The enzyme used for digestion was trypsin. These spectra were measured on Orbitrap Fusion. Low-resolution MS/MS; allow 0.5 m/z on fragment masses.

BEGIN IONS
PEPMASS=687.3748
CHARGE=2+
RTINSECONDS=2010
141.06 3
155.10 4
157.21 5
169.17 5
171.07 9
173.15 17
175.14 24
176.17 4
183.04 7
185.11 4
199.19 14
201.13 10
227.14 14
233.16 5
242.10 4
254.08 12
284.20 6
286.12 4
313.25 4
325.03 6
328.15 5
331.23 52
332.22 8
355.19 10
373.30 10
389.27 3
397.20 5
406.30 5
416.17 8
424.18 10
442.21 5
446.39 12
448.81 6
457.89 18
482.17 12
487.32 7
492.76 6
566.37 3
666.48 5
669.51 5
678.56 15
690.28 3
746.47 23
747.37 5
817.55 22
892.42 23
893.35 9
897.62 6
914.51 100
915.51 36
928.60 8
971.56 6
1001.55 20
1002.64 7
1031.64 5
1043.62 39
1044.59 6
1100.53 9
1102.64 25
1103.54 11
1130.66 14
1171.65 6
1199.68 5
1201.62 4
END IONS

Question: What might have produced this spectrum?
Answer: ATVTSPAGTTAAGLR
Match confidence: 0.99
Other candidates: n/a

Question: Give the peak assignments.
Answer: y(10) 914.51; y(10)+i 915.51; y(12) 1102.64; y(1) 175.14; y(8) 746.47; y(9) 817.55; y(11) 1001.55; y(10)²⁺ 457.89; b(2) 173.15; precursor-H2O²⁺ 678.56; b(3)-H2O 254.08; y(12)+i 1103.54; b(4)-H2O 355.19; b(4) 373.30; y(4) 416.17; y(11)+i 1002.64; y(5) 487.32; y(10)-NH3 897.62; a(14) 1171.65; y(10)-H2O²⁺ 448.81; b(5)-H2O 442.21; b(14) 1199.68; y(3)-NH3 328.15; y(1)-H2O 157.21; y(8)+i 747.37; b(2)-H2O 155.10; y(13) 1201.62

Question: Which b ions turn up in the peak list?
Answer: b2, b4 and b14.

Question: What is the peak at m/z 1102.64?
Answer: m/z 1102.64 is labelled y(12), which refers to the last 12 residues (TSPAGTTAAGLR), charge 1+.

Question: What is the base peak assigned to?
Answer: The m/z 914.51 peak is y(10), meaning the last 10 residues (PAGTTAAGLR), charge 1+.

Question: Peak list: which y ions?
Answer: y1, y4, y5, y8, y9, y10, y11, y12 and y13.